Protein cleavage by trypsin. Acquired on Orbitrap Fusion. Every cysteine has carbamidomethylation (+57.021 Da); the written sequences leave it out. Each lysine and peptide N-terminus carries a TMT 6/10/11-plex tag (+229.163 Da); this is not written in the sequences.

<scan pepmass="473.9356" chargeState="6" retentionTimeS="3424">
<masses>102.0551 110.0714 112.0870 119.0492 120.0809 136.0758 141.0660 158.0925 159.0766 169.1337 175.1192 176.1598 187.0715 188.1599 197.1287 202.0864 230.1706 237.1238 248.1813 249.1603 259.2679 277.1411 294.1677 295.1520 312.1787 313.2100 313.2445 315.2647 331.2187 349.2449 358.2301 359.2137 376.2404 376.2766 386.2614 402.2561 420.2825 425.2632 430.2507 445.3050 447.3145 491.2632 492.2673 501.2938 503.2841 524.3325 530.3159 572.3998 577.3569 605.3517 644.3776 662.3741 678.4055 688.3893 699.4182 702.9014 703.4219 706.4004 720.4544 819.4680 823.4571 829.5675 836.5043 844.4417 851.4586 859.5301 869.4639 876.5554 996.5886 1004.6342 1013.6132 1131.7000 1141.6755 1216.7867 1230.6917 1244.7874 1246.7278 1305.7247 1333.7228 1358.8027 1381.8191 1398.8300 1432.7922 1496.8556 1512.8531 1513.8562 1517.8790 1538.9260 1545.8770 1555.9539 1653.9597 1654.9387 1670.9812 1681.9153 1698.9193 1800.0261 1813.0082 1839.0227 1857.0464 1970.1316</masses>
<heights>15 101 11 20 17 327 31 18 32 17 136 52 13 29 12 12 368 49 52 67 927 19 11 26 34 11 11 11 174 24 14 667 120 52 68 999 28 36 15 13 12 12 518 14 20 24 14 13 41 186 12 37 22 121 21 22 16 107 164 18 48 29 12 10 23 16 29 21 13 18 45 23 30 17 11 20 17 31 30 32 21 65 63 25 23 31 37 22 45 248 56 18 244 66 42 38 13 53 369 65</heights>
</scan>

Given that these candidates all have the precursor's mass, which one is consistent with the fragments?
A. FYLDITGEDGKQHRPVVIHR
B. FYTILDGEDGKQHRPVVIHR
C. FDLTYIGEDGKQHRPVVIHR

Pick C, FDLTYIGEDGKQHRPVVIHR.

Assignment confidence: 99%
Labelled peaks: immonium E 102.0551; immonium H 110.0714; immonium R-NH3 112.0870; immonium F 120.0809; immonium Y 136.0758; y1-NH3 158.0925; y1 175.1192; intact tag 230.1706; y2-H2O 294.1677; y2-NH3 295.1520; y2 312.1787; a1 349.2449; y3 425.2632; b2 492.2673; y4 524.3325; int. DGK 530.3159; a3 577.3569; b3 605.3517; a4 678.4055; b4-H2O 688.3893; y6-NH3 703.4219; b4 706.4004; y6 720.4544; b5-H2O 851.4586; y7-NH3 859.5301; b5 869.4639; y7 876.5554; y8-NH3 996.5886; y8 1013.6132; y9 1141.6755; y11-NH3 1538.9260; y11 1555.9539; y12-NH3 1653.9597; y12 1670.9812; y13 1800.0261; y14-H2O 1839.0227; y14 1857.0464; y15 1970.1316